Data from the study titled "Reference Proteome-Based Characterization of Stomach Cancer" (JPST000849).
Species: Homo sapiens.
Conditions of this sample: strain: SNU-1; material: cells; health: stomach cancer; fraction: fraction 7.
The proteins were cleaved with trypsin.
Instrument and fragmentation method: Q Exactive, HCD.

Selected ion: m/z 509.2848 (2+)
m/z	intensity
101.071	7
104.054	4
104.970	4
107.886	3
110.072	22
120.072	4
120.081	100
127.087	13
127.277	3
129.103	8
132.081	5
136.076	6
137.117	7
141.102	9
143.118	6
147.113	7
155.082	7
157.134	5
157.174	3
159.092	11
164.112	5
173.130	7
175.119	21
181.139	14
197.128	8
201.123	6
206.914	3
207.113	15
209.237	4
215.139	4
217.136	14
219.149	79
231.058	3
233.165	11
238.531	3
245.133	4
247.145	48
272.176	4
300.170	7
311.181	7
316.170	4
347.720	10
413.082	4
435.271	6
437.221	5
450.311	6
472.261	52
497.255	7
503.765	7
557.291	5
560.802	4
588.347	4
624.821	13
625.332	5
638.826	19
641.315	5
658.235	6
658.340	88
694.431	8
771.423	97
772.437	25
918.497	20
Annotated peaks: 120.08 Imm-F | 159.09 Imm-W | 164.11 y1-NH3 | 181.14 y1 | 219.15 a2 | 247.15 b2 | 272.18 LW-CO internal | 300.17 LW internal | 311.18 y2-NH3 | 472.26 y4 | 641.32 y5-NH3 | 658.34 y5 | 771.42 y6 | 918.50 y7
Proposed peptide: VFLWGSFR[Label:13C(6)] 99%
Mods: a heavy SILAC label on R8 | Formula: C45[13C]6H70N12O10 | Calculated mass: 1016.5539 Da | Bond coverage: 5 of 7 | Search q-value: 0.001 | Protein: Regulator of chromosome condensation (RCC1, P18754) | Taxon: Homo sapiens | Order not fixed by the main ion series: G5-F7